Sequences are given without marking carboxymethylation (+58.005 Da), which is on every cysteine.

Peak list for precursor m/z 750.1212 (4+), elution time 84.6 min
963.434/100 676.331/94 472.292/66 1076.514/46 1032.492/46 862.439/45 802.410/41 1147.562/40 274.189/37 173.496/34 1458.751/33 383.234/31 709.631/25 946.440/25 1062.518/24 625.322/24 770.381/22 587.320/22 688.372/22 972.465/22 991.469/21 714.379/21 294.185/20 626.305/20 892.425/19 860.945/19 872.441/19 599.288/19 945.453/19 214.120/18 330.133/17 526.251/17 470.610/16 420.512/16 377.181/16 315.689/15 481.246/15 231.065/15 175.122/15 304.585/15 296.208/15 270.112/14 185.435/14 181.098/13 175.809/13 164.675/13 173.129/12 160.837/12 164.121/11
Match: ADHQPLTEASYVNLPTIALCNTDSPLR
Confidence: high
Competing matches: nothing close
Mods: only the fixed ones
Elemental formula: C129H205N35O45S
Calculated monoisotopic mass: 2996.4550 Da
Precursor mass error: +0.2 ppm
Intensity explained: 45%
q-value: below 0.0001
Organism: Mus musculus
Precursor neutral mass: 2996.456 Da
Order not fixed by the main ion series: A1-E8, A9-L14, P15-I17, S24-L26
Labelled peaks:
175.12  y1
472.29  y4
587.32  y5
688.37  y6
802.41  y7
963.43  y8
1076.51  y9
1147.56  y10
1458.75  y13
892.43  b8
770.38  b14++
945.45  b9-H2O
946.44  b9-NH3
1032.49  b10-H2O
214.12  int. VN
383.23  int. PTIA

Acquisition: Organism(s): Mus musculus. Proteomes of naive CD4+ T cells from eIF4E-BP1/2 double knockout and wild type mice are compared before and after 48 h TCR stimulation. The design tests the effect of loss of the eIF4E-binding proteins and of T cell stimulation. Sample conditions: material: CD4+ T cells. Digestion of the proteins employed trypsin. Tandem mass spectra were obtained on Orbitrap Fusion.